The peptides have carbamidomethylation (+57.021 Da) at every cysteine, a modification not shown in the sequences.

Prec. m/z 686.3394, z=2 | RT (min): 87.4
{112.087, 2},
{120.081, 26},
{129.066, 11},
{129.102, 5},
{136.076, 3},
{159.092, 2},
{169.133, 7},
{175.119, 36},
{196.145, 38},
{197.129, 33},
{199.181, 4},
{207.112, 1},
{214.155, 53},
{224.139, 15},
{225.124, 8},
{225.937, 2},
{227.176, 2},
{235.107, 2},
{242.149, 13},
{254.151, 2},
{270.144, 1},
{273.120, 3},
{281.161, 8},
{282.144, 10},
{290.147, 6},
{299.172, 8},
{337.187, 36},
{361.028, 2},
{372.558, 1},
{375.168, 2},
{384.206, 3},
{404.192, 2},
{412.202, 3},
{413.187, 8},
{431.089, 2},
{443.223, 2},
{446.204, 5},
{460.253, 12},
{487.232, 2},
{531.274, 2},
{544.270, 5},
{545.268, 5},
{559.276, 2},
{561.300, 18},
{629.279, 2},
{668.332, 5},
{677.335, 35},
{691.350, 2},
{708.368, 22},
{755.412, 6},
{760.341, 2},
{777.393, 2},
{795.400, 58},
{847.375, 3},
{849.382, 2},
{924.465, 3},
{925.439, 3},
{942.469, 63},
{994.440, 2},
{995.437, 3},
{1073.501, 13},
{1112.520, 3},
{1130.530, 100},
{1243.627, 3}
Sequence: QIGMFSFTGLDR [99%]
Modifications: none
Intensity explained: 73%
Backbone bonds with an ion: 9 of 11
Observed mass: 1370.664 Da
Annotated peaks: 112.09 imm(R-NH3), 120.08 imm(F), 175.12 y1, 207.11 internal FS-CO, 214.16 a2, 224.14 b2-H2O, 225.12 b2-NH3, 235.11 internal FS, 242.15 b2, 273.12 y2-NH3, 281.16 b3-H2O, 282.14 b3-NH3, 290.15 y2, 299.17 b3, 412.20 b4-H2O, 413.19 b4-NH3, 443.22 y4-NH3, 460.25 y4, 544.27 y5-NH3, 559.28 b5-H2O, 561.30 y5, 677.34 p-H2O++, 708.37 y6, 777.39 y7-H2O, 795.40 y7, 924.47 y8-H2O, 925.44 y8-NH3, 942.47 y8, 1073.50 y9, 1112.52 y10-H2O, 1130.53 y10

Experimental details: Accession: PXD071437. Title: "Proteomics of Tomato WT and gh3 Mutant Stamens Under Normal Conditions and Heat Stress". The specimen is from Solanum lycopersicum. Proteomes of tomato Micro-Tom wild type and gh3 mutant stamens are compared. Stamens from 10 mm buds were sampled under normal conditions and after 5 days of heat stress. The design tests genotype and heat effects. Sample details: strain: Micro-Tom; material: stamens from 10 mm floral buds. Proteins were digested with trypsin. Acquisition instrument: Q Exactive.